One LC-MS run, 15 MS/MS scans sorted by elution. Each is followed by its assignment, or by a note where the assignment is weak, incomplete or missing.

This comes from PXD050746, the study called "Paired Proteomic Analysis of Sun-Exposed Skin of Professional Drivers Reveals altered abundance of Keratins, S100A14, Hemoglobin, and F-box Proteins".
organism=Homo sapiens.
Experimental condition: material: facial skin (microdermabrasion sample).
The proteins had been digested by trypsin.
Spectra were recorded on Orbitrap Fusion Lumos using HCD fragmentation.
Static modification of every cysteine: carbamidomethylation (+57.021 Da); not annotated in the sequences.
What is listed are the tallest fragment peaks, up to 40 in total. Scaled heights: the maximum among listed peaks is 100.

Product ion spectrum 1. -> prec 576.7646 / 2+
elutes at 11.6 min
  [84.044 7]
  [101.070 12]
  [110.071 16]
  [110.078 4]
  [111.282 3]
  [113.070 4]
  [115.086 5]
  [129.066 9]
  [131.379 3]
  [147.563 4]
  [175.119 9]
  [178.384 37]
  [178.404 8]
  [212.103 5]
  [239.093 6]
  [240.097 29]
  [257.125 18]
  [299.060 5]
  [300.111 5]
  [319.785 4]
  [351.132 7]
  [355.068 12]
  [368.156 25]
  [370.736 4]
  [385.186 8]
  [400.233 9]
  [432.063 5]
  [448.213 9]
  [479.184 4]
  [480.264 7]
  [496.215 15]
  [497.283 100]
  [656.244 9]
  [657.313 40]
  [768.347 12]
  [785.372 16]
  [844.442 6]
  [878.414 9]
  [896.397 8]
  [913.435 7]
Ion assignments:
a1: 84.044
imm Q: 101.070
y1: 175.119
a2: 212.103
b2: 240.097
int(QQ): 257.125
b3-NH3: 351.132
b3: 368.156
int(QQQ): 385.186
y3: 400.233
b4-NH3: 479.184
b4: 496.215
y4: 497.283
b5: 656.244
y5: 657.313
y6-NH3: 768.347
y6: 785.372
y7-NH3: 896.397
y7: 913.435
Proposed peptide: (-17.03)-QQQQCPPQR
Confidence: secure
Mass error: +0.4 ppm | Bond coverage: 6 of 8

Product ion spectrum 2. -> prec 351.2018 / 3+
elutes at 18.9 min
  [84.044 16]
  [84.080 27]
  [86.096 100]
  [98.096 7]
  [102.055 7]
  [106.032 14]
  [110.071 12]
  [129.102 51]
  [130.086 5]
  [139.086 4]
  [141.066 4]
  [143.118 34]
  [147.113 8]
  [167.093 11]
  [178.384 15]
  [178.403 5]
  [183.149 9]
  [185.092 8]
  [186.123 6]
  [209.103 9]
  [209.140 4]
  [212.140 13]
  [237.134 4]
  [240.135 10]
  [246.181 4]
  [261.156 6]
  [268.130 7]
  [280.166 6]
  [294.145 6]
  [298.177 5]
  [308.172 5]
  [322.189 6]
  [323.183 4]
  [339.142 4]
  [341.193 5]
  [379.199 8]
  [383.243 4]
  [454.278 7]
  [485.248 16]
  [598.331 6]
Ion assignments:
imm Q-NH3: 84.044
imm K-NH3: 84.080
imm L/I: 86.096
y1-H2O: 129.102
y1-NH3: 130.086
y1: 147.113
y2-H2O: 186.123
y3: 261.156
Proposed peptide: VPGAQPGALGGK
Confidence: outside chance

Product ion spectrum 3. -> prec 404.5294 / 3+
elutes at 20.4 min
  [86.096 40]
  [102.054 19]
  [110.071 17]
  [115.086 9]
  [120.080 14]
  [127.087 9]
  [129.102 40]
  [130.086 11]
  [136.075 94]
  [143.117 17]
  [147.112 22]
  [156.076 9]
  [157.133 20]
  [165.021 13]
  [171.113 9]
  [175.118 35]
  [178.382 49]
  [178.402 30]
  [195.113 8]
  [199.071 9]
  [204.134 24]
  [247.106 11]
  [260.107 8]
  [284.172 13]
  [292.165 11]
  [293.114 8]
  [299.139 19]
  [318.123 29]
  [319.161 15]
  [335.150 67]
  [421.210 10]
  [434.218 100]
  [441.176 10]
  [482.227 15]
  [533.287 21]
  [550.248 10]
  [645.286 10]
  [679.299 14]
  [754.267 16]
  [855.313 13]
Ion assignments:
imm E: 102.054
imm Y: 136.075
y1: 175.118
int(VC): 260.107
b2: 292.165
int(YE): 293.114
y2-NH3: 318.123
y2: 335.150
b3: 421.210
y3: 434.218
y4: 533.287
b4: 550.248
b5: 679.299
Proposed peptide: KYEEEVVCR
Confidence: secure
Mass error: +0.9 ppm | Bond coverage: 7 of 8

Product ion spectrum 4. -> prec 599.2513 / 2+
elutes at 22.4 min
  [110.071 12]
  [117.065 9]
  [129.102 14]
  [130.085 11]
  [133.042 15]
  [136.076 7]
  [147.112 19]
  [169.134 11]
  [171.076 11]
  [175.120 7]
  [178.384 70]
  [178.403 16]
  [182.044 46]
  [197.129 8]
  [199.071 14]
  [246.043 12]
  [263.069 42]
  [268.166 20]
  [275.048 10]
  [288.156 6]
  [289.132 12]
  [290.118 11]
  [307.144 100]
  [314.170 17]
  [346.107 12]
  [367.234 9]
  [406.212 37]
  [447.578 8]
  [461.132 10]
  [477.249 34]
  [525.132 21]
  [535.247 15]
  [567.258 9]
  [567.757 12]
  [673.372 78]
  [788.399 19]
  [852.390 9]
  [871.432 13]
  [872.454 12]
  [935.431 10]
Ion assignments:
y1-H2O: 129.102
y1-NH3: 130.085
imm C(cam): 133.042
y1: 147.112
int(PV-CO): 169.134
int(PV): 197.129
b2-CH4SO: 199.071
b2: 263.069
int(PVA): 268.166
y2-H2O: 289.132
y2-NH3: 290.118
y2: 307.144
b3-CH4SO: 346.107
int(PVAV): 367.234
y3: 406.212
b4-CH4SO: 461.132
y4: 477.249
b4: 525.132
y6: 673.372
y7: 788.399
y8-CH4SO: 871.432
y8: 935.431
Proposed peptide: DM(+15.99)M(+15.99)DPVAVCK
Confidence: secure
Mass error: +0.4 ppm | Bond coverage: 7 of 9

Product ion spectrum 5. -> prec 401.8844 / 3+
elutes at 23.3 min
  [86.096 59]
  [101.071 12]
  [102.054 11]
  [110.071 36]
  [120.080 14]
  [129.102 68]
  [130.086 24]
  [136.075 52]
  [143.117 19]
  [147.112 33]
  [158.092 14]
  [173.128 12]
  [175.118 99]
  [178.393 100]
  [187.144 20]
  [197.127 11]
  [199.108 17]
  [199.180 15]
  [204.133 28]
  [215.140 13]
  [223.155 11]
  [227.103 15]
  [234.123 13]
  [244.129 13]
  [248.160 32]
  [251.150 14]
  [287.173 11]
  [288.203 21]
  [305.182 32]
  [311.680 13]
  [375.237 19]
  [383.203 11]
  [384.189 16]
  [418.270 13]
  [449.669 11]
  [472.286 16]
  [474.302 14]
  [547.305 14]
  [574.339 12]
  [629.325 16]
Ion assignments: no ion series assigned
Proposed peptide: no peptide assigned

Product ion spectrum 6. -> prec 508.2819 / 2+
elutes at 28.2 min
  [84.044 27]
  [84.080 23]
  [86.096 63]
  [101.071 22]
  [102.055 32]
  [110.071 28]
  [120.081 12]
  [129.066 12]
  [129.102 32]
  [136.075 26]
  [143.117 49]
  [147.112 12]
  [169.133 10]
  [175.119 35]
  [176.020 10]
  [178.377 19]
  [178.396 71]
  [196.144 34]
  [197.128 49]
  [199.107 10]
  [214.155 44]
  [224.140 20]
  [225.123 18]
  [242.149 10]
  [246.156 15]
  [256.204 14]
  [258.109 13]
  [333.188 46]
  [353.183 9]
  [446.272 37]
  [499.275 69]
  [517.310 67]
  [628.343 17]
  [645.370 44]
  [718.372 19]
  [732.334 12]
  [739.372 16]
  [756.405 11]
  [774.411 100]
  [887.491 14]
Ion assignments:
imm E-H2O: 84.044
imm L/I: 86.096
a1: 101.071
imm E: 102.055
y1: 175.119
a2: 214.155
b2-H2O: 224.140
b2-NH3: 225.123
b2: 242.149
y2: 246.156
int(EQ): 258.109
y3: 333.188
b3-H2O: 353.183
y4: 446.272
prec-H2O(2+): 499.275
y5: 517.310
y6-NH3: 628.343
y6: 645.370
y7-H2O: 756.405
y7: 774.411
y8: 887.491
Proposed peptide: QLEQALSAR
Confidence: secure
Mass error: +3.4 ppm | Bond coverage: 8 of 8

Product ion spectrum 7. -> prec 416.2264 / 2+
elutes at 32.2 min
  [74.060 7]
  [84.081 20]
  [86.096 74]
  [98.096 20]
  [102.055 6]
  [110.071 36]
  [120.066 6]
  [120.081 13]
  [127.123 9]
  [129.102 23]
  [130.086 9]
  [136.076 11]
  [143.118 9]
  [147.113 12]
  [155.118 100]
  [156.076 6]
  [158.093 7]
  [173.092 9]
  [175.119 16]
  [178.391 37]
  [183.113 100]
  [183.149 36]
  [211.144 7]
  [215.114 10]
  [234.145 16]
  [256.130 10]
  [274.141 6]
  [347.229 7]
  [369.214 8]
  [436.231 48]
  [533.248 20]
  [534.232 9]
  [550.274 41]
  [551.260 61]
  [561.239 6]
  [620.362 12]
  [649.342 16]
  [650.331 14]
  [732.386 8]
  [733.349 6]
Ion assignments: no ion series assigned
Proposed peptide: no confident match

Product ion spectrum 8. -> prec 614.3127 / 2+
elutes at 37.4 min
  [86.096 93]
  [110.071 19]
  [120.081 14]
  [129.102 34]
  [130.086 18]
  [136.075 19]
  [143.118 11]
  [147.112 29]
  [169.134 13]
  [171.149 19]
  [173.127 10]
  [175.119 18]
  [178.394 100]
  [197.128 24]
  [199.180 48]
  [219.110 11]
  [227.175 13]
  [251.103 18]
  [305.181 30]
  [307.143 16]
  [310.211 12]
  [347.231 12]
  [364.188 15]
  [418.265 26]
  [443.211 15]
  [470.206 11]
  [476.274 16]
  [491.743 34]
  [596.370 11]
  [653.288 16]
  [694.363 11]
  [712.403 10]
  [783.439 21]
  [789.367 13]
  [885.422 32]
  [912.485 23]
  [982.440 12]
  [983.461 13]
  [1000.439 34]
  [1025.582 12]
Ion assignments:
imm L/I: 86.096
imm H: 110.071
y1-H2O: 129.102
y1-NH3: 130.086
y1: 147.112
y3: 347.231
y4: 476.274
b6: 653.288
y6: 712.403
y7: 783.439
y8: 912.485
Proposed peptide: SDLEAHVESLK
Confidence: secure
Mass error: -2.8 ppm | Bond coverage: 7 of 10

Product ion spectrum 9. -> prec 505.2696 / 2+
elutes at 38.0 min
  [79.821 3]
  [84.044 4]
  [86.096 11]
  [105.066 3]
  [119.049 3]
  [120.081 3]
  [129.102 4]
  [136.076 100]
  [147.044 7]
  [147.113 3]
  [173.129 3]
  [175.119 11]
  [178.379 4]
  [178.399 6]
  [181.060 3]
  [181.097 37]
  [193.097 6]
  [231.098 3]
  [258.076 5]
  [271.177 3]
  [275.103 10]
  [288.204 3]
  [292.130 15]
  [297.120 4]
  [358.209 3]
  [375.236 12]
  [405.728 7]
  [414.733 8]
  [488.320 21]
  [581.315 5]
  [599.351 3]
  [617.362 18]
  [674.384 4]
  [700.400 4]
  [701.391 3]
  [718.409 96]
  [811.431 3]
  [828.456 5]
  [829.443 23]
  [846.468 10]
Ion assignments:
imm E-H2O: 84.044
imm L/I: 86.096
imm Y: 136.076
y1: 175.119
int(TE): 231.098
y2-NH3: 271.177
b2-NH3: 275.103
y2: 288.204
b2: 292.130
y3-NH3: 358.209
y3: 375.236
y7-H2O(2+): 414.733
y4: 488.320
y5-H2O: 599.351
y5: 617.362
y6-H2O: 700.400
y6-NH3: 701.391
y6: 718.409
y7-H2O: 828.456
y7-NH3: 829.443
y7: 846.468
Proposed peptide: YQTELSLR
Confidence: secure
Mass error: +0.6 ppm | Bond coverage: 7 of 7

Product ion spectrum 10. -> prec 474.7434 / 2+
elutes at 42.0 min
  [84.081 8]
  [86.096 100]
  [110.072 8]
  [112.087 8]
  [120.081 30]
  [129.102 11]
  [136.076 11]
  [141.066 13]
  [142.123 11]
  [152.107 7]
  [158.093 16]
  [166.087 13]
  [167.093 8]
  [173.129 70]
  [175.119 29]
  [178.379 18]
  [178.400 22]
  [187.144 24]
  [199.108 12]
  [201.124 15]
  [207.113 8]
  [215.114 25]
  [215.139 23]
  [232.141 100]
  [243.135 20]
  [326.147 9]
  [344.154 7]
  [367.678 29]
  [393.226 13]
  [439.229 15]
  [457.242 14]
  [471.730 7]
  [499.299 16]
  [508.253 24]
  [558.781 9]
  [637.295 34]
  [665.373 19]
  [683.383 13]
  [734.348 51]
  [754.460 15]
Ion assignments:
imm L/I: 86.096
imm R-NH3: 112.087
imm F: 120.081
y1-NH3: 158.093
y1: 175.119
a2: 187.144
int(TP): 199.108
b2: 215.139
y6(2+): 367.678
y3: 393.226
y4: 508.253
y5: 637.295
y6: 734.348
Proposed peptide: LTPEDFAR
Confidence: probable
Mass error: +1.1 ppm | Bond coverage: 5 of 7

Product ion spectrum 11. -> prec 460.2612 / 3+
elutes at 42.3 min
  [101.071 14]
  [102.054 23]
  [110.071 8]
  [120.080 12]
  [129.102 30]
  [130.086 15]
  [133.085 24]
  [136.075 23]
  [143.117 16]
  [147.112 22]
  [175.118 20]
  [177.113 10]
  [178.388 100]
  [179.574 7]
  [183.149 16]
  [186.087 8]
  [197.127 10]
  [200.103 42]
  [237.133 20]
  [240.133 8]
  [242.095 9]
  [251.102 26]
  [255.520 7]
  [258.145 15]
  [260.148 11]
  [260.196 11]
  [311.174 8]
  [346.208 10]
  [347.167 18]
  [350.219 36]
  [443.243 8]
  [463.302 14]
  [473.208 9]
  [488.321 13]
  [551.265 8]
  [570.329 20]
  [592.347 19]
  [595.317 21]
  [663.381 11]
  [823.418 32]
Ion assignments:
imm Q: 101.071
imm E: 102.054
imm H: 110.071
y1-H2O: 129.102
y1-NH3: 130.086
y1: 147.112
b2: 237.133
y2-NH3: 258.145
y3: 346.208
b3: 350.219
b4: 463.302
y5-NH3: 570.329
b5: 592.347
b6: 663.381
Proposed peptide: VHLLEAEQLAQK
Confidence: secure
Mass error: +0.1 ppm | Bond coverage: 7 of 11

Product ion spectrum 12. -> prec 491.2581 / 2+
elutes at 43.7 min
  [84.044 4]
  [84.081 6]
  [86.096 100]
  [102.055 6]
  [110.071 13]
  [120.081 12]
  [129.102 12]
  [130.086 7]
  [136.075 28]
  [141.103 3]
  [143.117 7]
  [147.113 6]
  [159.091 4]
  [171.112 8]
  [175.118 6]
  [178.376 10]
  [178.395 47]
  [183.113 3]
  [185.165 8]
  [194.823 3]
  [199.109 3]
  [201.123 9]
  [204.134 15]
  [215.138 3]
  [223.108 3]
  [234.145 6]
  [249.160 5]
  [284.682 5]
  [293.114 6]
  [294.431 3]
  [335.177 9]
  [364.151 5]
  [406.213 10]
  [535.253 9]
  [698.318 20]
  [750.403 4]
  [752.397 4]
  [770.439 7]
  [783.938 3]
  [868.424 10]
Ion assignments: no ion series assigned
Proposed peptide: unidentified

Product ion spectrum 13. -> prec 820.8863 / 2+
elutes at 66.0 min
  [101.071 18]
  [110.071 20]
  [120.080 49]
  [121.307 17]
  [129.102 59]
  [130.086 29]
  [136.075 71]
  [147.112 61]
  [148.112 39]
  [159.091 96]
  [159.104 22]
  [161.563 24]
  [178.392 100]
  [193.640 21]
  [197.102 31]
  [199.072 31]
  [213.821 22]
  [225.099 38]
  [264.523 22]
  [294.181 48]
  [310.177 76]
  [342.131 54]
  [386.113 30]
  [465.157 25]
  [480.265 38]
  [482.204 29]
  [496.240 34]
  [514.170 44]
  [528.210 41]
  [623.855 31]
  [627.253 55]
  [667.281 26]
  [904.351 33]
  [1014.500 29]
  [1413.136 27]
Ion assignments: no ion series assigned
Proposed peptide: none found

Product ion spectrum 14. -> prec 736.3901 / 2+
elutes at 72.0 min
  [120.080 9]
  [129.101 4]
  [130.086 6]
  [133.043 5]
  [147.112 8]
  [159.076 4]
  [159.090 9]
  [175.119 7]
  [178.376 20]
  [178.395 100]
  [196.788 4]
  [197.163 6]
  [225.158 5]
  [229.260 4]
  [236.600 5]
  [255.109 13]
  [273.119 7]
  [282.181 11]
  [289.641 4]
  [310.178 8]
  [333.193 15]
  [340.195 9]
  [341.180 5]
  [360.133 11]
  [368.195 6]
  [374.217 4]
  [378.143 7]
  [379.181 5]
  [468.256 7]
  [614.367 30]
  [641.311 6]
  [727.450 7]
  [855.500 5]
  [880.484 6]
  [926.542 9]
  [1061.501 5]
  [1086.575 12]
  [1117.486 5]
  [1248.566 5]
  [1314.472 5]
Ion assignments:
y1-H2O: 129.101
y1-NH3: 130.086
imm C(cam): 133.043
y1: 147.112
imm W: 159.090
b4-H2O: 255.109
b4: 273.119
int(LPA): 282.181
y2: 333.193
int(CAQ): 360.133
b5-H2O: 368.195
y5: 614.367
y6: 727.450
y7: 855.500
y8: 926.542
y9: 1086.575
Proposed peptide: GGGTLCAQLPALWK
Confidence: secure
Mass error: +0.2 ppm | Bond coverage: 8 of 13

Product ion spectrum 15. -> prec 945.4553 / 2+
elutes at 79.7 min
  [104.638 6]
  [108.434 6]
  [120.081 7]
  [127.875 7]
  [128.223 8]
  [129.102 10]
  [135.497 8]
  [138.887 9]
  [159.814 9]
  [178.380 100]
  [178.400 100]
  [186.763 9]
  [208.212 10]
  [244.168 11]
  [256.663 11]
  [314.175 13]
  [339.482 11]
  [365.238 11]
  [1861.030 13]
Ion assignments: no ion series assigned
Proposed peptide: none found